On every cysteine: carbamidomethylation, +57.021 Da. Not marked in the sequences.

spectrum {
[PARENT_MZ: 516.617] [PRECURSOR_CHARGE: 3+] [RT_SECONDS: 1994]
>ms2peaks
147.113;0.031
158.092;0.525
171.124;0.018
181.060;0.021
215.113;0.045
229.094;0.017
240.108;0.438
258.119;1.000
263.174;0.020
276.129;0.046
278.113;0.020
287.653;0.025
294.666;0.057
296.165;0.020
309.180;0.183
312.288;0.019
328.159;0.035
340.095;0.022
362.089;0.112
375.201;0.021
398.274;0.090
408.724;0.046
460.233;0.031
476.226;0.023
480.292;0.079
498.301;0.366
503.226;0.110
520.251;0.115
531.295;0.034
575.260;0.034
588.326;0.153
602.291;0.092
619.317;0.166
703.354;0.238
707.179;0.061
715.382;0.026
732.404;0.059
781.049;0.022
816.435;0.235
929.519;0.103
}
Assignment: KYNNVLLDGRPMK
Conf.: 0.99
Molecular formula: C68H114N20O19S
Cleavages seen: 8 of 12
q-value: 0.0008
Measured neutral mass: 1546.829 Da
Assignments: 147.11 = y1; 294.67 = y5++; 328.16 = int NNV; 375.20 = y3; 408.72 = y7++; 503.23 = b4-NH3; 520.25 = b4; 531.30 = y4; 588.33 = y5; 602.29 = b5-NH3; 619.32 = b5; 703.35 = y6; 715.38 = b6-NH3; 732.40 = b6; 816.44 = y7; 929.52 = y8

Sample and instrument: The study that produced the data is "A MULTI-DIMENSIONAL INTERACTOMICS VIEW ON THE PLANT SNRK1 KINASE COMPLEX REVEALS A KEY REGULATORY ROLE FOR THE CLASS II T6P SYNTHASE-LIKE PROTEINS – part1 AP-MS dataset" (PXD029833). Species sampled: Arabidopsis thaliana. Digest: trypsin.